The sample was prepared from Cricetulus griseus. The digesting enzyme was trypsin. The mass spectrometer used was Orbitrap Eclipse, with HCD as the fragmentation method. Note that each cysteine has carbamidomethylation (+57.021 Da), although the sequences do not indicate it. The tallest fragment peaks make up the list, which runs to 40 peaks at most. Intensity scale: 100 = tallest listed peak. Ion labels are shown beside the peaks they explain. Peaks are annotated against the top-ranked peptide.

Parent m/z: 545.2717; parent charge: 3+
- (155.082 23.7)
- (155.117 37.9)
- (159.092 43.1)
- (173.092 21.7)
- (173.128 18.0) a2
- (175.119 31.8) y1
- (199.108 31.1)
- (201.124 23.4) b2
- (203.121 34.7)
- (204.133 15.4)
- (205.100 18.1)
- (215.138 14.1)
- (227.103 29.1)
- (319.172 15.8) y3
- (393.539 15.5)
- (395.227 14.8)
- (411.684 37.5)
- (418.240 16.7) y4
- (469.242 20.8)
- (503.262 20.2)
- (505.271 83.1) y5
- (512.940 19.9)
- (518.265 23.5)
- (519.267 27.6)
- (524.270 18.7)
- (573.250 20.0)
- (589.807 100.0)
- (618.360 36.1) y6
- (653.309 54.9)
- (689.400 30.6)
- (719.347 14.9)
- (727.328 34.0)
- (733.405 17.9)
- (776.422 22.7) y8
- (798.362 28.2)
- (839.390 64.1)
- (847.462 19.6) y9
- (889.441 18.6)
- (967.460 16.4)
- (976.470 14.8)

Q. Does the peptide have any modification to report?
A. No, none to report.

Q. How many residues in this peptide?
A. 16 residues in total.

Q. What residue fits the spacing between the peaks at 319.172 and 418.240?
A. The difference is 99.068, which corresponds to valine (V), residue mass 99.068.

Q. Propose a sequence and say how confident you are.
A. LSEEEAQASAISVGSR
ID confidence: very high, 99%
Likely co-fragmented peptide: AEKDEPGAWEETFK (3+, m/z 546.25): 395.227 [y3], 524.270 [y4], 573.250 [b5], 653.309 [y5], 727.328 [b7], 798.362 [b8], 839.390 [y6]